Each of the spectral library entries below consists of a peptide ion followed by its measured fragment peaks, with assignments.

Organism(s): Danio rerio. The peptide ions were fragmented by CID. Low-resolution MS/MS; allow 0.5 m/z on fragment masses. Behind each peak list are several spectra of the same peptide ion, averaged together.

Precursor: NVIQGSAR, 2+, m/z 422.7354
  169.00;7
  175.00;2 "y1"
  186.00;41 "a2"
  187.00;5
  214.00;39 "b2"
  246.00;1
  299.00;1
  316.20;10 "y3-NH3 or y6^2+"
  327.20;26 "b3"
  333.20;2 "y3"
  390.20;25 "y4"
  405.80;2
  411.00;1
  413.80;8 "precursor-H2O^2+"
  416.40;5
  425.80;2
  455.40;5 "b4"
  501.20;3 "y5-NH3"
  512.20;2 "b5"
  518.40;41 "y5"
  520.20;1
  631.40;100 "y6"
  633.40;9
  740.40;4
Match confidence: almost certain, 99%

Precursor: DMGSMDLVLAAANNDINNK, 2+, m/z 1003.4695
  375.20;37 "y3"
  488.20;15 "y4"
  489.40;10
  603.40;27 "y5"
  604.20;11
  698.40;11
  717.40;21 "y6"
  718.40;20
  797.40;11
  814.40;19 "y7-NH3"
  831.40;100 "y7"
  832.40;28 "y7 isotope"
  834.40;12
  849.40;21 "b8"
  850.40;11 "b8 isotope"
  851.40;13
  880.20;13
  885.60;23
  886.40;16
  902.60;74 "y8"
  903.40;33 "y8 isotope"
  904.40;26
  939.60;13
  955.40;14
  956.00;13
  957.60;16
  962.60;21 "b9"
  963.40;19
  964.60;11
  969.40;12
  972.80;24
  973.60;79 "y9"
  974.60;43 "y9 isotope"
  975.60;25
  981.80;10
  987.00;29
  988.00;11
  989.40;12
  991.40;20
  995.00;78
  995.40;42 "precursor-NH3^2+"
  996.00;31
  996.60;8
  1027.40;15
  1028.60;12
  1033.60;29 "b10"
  1034.60;19 "b10 isotope"
  1035.60;12
  1044.40;43 "y10"
  1045.60;23 "y10 isotope"
  1046.60;14
  1068.60;13
  1086.60;16 "b11-H2O"
  1087.60;16
  1104.60;39 "b11"
  1105.40;22 "b11 isotope"
  1106.60;12
  1140.60;15 "y11-NH3"
  1157.60;69 "y11"
  1158.60;26 "y11 isotope"
  1159.60;12
  1175.60;23 "b12"
  1176.60;12 "b12 isotope"
  1177.40;13
  1239.80;10
  1256.60;15 "y12"
  1289.60;13 "b13"
  1403.60;12 "b14"
  1631.80;33 "b16"
  1632.80;18 "b16 isotope"
  1633.80;16
  1745.80;10 "b17"
Match confidence: almost certain, 99%